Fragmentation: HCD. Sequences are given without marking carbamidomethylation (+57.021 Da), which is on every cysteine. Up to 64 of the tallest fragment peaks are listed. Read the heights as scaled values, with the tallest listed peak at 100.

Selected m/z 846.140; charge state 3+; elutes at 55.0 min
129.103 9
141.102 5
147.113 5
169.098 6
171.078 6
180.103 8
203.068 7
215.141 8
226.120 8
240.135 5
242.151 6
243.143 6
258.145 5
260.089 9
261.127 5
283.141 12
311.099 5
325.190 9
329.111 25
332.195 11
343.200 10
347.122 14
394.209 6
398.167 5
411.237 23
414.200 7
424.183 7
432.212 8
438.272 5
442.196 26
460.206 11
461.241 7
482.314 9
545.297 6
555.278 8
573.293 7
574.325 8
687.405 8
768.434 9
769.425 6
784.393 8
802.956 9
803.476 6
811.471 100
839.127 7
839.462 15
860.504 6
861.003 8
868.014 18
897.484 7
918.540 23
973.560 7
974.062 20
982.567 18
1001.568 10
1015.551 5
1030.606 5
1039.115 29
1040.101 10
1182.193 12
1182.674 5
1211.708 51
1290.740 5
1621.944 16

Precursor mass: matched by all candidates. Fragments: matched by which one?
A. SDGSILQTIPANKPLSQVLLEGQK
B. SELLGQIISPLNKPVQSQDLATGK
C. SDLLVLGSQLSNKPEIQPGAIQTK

Answer: A (SDGSILQTIPANKPLSQVLLEGQK). Matched fragment ions of the b and y series: 19 for A, 1 for B and 2 for C.

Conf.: almost certain
Explained peaks: 147.113 y(1); 332.195 y(3); 461.241 y(4); 574.325 y(5); 687.405 y(6); 1001.568 y(9); 1211.708 y(11); 1621.944 y(15); 811.471 y(15)++; 868.014 y(16)++; 918.540 y(17)++; 982.567 y(18)++; 1039.115 y(19)++; 203.068 b(2); 260.089 b(3); 347.122 b(4); 460.206 b(5); 573.293 b(6); 768.434 b(15)++; 129.103 y(1)-H2O; 258.145 y(2)-NH3; 802.956 y(15)-NH3++; 973.560 y(18)-H2O++; 974.062 y(18)-NH3++; 1030.606 y(19)-NH3++; 329.111 b(4)-H2O; 442.196 b(5)-H2O; 555.278 b(6)-H2O; 784.393 b(8)-H2O; 432.212 a(5); 545.297 a(6); 141.102 int(PA-CO); 169.098 int(PA); 215.141 int(TI); 242.151 int(LQ); 283.141 int(PAN); 325.190 int(LQT-H2O); 343.200 int(LQT); 411.237 int(PANK)